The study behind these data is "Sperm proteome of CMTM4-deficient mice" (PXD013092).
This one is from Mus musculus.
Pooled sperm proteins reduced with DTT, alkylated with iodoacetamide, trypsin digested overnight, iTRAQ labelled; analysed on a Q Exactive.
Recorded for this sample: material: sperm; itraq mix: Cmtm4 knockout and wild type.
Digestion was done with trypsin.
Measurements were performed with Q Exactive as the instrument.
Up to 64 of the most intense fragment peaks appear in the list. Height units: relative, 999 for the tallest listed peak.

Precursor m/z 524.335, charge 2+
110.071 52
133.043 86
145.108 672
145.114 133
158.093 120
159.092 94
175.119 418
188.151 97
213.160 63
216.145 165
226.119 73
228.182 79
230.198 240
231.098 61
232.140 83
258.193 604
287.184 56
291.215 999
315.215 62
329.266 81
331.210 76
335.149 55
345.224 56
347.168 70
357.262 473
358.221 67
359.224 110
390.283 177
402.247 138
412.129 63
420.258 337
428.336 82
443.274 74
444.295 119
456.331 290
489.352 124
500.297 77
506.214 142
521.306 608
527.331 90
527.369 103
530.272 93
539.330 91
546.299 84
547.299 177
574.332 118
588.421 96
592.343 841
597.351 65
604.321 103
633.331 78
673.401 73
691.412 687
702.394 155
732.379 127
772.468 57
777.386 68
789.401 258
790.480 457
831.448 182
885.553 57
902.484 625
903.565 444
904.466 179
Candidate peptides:
* (itraq4)-LVVATEK(itraq4) (confidence 99%)
Mods: an iTRAQ 4-plex tag on the N-terminus and an iTRAQ 4-plex tag on K7 | Elemental formula: C42[13C]6H86N10[15N]2O13 | Backbone bonds with an ion: 6 of 6 | Protein match: ER membrane protein complex subunit 1 (Emc1, Q8C7X2) | Neutral mass: 1046.655 Da
Labelled peaks: [(145.108, "cleaved tag"), (230.198, "a1"), (231.098, "int(TE)"), (258.193, "b1"), (291.215, "y1"), (329.266, "a2"), (357.262, "b2"), (402.247, "y2-H2O"), (420.258, "y2"), (428.336, "a3"), (456.331, "b3"), (521.306, "y3"), (527.369, "b4"), (574.332, "y4-H2O"), (592.343, "y4"), (673.401, "y5-H2O"), (691.412, "y5"), (772.468, "y6-H2O"), (790.480, "y6")]